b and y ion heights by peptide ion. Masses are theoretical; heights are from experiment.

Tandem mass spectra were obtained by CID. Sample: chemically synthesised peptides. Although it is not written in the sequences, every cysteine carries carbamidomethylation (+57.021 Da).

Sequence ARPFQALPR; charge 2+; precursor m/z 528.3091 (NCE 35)
175.119; 40 y1
228.146; 150 b2
272.172; 70 y2
336.185; 30 b6 2+
385.256; 40 y3
392.727; 10 b7 2+
414.740; 180 y7 2+
456.293; 90 y4
472.267; 20 b4
492.791; 40 y8 2+
584.352; 130 y5
600.325; 40 b5
671.362; 100 b6
731.420; 50 y6
784.446; 300 b7
828.473; 999 y7
881.499; 50 b8

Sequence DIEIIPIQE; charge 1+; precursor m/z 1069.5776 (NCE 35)
358.161; 20 b3
389.203; 10 y3
471.245; 100 b4
486.256; 999 y4
584.329; 140 b5
599.340; 90 y5
681.382; 40 b6
712.424; 40 y6
794.466; 80 b7
841.467; 30 y7
922.524; 180 b8

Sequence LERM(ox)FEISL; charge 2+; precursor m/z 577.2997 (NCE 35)
219.134; 320 y2
243.134; 20 b2
332.218; 60 y3
347.173; 10 b5 2+
399.235; 20 b3
411.694; 50 b6 2+
456.236; 10 y7 2+
461.261; 40 y4
468.236; 290 b7 2+
511.752; 879 b8 2+
520.758; 60 y8 2+
546.270; 70 b4
693.339; 90 b5
755.364; 20 y6
822.381; 310 b6
911.466; 50 y7
935.466; 999 b7
1022.498; 70 b8

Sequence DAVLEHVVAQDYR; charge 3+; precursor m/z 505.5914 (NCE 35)
175.119; 50 y1
187.071; 150 b2
227.108; 20 y3 2+
286.140; 210 b3
291.138; 30 y4 2+
326.656; 100 y5 2+
333.166; 10 b6 2+
338.182; 120 y2
376.190; 60 y6 2+
382.701; 50 b7 2+
399.224; 70 b4
425.725; 40 y7 2+
432.235; 260 b8 2+
453.209; 90 y3
467.753; 210 b9 2+
494.254; 210 y8 2+
528.266; 20 b5
531.783; 50 b10 2+
558.775; 230 y9 2+
581.268; 140 y4
589.296; 50 b11 2+
615.317; 999 y10 2+
652.305; 290 y5
664.852; 829 y11 2+
665.325; 769 b6
670.828; 50 b12 2+
700.370; 90 y12 2+
751.373; 20 y6
764.394; 140 b7
863.462; 70 b8
934.499; 20 b9

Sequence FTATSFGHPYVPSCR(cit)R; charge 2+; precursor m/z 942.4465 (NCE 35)
579.267; 20 y4
586.785; 20 y9 2+
604.790; 60 b11 2+
615.296; 10 y10 2+
655.309; 10 b6
676.320; 599 y5
688.830; 20 y11 2+
712.330; 20 b7
732.346; 50 y12 2+
775.388; 100 y6
776.848; 50 b14 2+
782.870; 60 y13 2+
818.388; 100 y14 2+
849.389; 579 b8
855.391; 10 b15 2+
868.912; 40 y15 2+
1035.504; 999 y8
1109.505; 120 b10
1172.563; 90 y9
1208.573; 689 b11
1229.584; 140 y10
1376.653; 20 y11
1463.685; 10 y12
1564.733; 10 y13
1709.774; 10 b15

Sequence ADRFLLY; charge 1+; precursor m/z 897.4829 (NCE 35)
295.165; 10 y2
343.172; 70 b3
490.241; 30 b4
555.318; 10 y4
603.325; 110 b5
711.419; 999 y5
716.409; 490 b6
826.446; 10 y6

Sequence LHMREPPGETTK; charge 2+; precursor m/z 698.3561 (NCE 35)
248.160; 100 y2
251.150; 210 b2
349.208; 110 y3
382.191; 30 b3
382.697; 30 b6 2+
478.251; 30 y4
524.256; 170 b9 2+
535.272; 40 y5
538.292; 130 b4
573.285; 140 y10 2+
574.779; 160 b10 2+
625.303; 180 b11 2+
632.325; 200 y6
641.814; 340 y11 2+
667.334; 999 b5
729.378; 470 y7
764.387; 170 b6
858.420; 50 y8
861.440; 10 b7
918.461; 50 b8
1014.521; 70 y9
1047.504; 360 b9
1145.562; 200 y10
1148.552; 140 b10
1249.599; 130 b11